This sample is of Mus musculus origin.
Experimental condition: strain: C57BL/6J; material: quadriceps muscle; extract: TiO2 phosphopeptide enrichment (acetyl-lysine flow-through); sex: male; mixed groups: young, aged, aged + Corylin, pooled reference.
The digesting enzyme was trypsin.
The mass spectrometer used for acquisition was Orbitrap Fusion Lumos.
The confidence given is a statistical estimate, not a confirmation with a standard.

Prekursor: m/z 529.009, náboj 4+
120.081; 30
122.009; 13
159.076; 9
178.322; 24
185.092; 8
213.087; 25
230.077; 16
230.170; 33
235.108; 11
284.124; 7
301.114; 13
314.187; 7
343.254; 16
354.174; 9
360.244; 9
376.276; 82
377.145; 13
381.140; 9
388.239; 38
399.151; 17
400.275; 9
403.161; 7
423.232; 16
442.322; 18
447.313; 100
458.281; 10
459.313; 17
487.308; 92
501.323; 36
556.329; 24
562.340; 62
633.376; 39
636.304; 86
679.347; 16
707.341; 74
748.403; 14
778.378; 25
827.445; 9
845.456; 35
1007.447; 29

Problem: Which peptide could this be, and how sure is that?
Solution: [TMT6plex]-GTVC[Methylthio]AANDFNPDADAK[TMT6plex]
Match confidence: 0.99

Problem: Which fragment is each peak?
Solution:
| m/z | ion |
|---|---|
| 120.08 | immonium F |
| 185.09 | internal PD-CO |
| 213.09 | internal PD |
| 230.08 | internal ND |
| 230.17 | cleaved tag |
| 284.12 | internal PDA |
| 301.11 | internal AND |
| 360.24 | a2 |
| 376.28 | y1 |
| 377.15 | internal NDF |
| 388.24 | b2 |
| 399.15 | internal PDAD |
| 423.23 | y6^2 |
| 447.31 | y2 |
| 459.31 | a3 |
| 487.31 | b3 |
| 562.34 | y3 |
| 633.38 | y4 |
| 636.30 | b4 |
| 679.35 | a5 |
| 707.34 | b5 |
| 748.40 | y5 |
| 778.38 | b6 |
| 827.45 | y6-H2O |
| 845.46 | y6 |
| 1007.45 | b8 |

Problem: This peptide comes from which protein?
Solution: Annexin A6 (Anxa6, P14824), residues 355 to 370 (shared; other genes: 1).